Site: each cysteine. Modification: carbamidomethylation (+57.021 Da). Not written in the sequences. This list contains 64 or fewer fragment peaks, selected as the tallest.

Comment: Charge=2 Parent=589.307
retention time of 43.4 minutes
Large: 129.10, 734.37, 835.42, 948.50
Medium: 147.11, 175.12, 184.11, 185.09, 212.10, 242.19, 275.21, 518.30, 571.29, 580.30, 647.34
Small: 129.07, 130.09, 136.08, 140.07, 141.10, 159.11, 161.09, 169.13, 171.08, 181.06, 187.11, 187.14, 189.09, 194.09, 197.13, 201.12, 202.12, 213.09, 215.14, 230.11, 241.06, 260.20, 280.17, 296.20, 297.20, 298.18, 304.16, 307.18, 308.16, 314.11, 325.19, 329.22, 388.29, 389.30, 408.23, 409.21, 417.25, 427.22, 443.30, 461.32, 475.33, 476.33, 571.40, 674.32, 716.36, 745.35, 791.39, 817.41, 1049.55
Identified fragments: 835.42 [y(7)]; 948.50 [y(8)]; 734.37 [y(6)]; 580.30 [parent-H2O^2]; 212.10 [b(2)-H2O]; 175.12 [y(1)]; 647.34 [y(5)]; 518.30 [y(4)]; 230.11 [b(2)]; 1049.55 [y(9)]; 427.22 [b(4)-NH3]; 325.19 [b(3)-H2O]; 215.14 [TI internal]; 187.14 [TI-CO internal]; 202.12 [a(2)]; 817.41 [y(7)-H2O]; 304.16 [y(2)]; 213.09 [b(2)-NH3]; 417.25 [y(3)]; 716.36 [y(6)-H2O]; 197.13 [TI-H2O internal]; 189.09 [TS internal]; 171.08 [TS-H2O internal]; 161.09 [TS-CO internal]
Rank 1: QTITSETIER (99%)
PTMs: none
Chemical formula: C48H84N14O20
Bonds covered: 9 of 9
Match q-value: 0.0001
Order not shown by the fragments: none

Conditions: Taxon: Bombyx mori. Conditions of this sample: material: whole animal; time: pupa, day 3 post-pupation; stage: pupa. Enzyme used for proteolysis: trypsin. Instrument used: Orbitrap Exploris 480. Fragmentation used: HCD.